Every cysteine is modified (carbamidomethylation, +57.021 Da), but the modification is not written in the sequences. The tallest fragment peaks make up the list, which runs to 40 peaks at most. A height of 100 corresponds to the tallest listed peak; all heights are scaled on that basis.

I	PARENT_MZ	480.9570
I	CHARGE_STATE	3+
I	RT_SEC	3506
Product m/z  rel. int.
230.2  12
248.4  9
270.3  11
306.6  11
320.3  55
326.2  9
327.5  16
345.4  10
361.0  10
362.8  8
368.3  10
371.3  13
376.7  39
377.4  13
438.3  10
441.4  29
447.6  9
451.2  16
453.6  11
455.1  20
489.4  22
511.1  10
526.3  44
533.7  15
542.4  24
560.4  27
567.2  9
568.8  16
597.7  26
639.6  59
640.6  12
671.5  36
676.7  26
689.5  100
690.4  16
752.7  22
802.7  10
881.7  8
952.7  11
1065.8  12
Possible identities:
- DPQGKIIAVFKPK: 0.40
- none of these: 0.60
Neutral mass: 1439.849 Da
Peak labels:
y6 689.5
b6 639.6
b6^2+ 320.3
b5 526.3
b7^2+ 376.7
b7 752.7
y6 iso1 690.4
b6 iso1 640.6
y7 802.7
y6^2+ 345.4

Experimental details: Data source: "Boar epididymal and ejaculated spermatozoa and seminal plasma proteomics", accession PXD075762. Organism of origin: Sus scrofa domesticus. Sample details: strain: Pietrain; material: epididymal spermatozoa; health: mature fertile; fraction: gel band 14; extract: SDS extraction, SDS-PAGE in-gel tryptic digest. The proteins were cleaved with trypsin. Which instrument and fragmentation? LTQ Orbitrap Velos and CID. The fragment scans are low resolution (about ±0.5 m/z).